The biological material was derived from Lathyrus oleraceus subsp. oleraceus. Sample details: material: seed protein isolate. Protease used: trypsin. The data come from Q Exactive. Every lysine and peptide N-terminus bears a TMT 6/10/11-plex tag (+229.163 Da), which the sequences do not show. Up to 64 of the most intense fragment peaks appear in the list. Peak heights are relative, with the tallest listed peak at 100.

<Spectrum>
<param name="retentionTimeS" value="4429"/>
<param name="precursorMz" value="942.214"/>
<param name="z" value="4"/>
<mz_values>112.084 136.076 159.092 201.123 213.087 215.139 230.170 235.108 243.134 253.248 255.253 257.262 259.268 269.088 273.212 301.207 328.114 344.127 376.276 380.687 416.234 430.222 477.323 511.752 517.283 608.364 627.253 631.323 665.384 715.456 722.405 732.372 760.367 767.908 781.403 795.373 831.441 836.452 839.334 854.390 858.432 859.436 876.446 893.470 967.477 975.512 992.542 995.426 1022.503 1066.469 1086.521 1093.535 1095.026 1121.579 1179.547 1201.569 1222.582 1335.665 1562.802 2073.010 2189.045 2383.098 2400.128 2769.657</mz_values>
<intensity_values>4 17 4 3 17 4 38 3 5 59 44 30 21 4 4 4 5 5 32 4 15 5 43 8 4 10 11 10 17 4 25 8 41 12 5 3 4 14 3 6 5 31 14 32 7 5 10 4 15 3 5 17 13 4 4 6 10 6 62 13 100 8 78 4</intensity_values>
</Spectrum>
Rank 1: ADTNEVYAELARPGGWNDPDMLEVGNGGMTK
Conf.: 99%
PTMs: only the fixed ones | Theoretical neutral mass: 3764.8180 Da | Explained intensity: 66% | Bonds covered: 21 of 30 | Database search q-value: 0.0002 | Residues the ladder does not order: A11-R12, P13-D18, P19-L22
Fragment matches: y1+ +K at 376.276, y2+ +T at 477.323, y3+ +M at 608.364, y4+ +G at 665.384, y5+ +G at 722.405, y6+ +N at 836.452, y7+ +G at 893.470, y8+ +V at 992.542, y9+ +E at 1121.579, b1+ +A at 301.207, b2+ +D at 416.234, b3+ +T at 517.283, b4+ +N at 631.323, b5+ +E at 760.367, b6+ +V at 859.436, b7+ +Y at 1022.503, b8+ +A at 1093.535, b9+ +E at 1222.582, b10+ +L at 1335.665, b12+ +AR at 1562.802, b18+ at 2189.045, b18++ at 1095.026, y7-NH3+ at 876.446, y8-NH3+ at 975.512, b18-NH3++ at 1086.521, b20-H2O+ at 2383.098, a1+ at 273.212, a5+ at 732.372, a6+ at 831.441, DP internal at 213.087, EL-CO internal at 215.139, YA internal at 235.108, EL internal at 243.134, DPD internal at 328.114, PDM internal at 344.127, PGGWND internal at 627.253, immonium Y at 136.076, immonium W at 159.092, tag ion at 230.170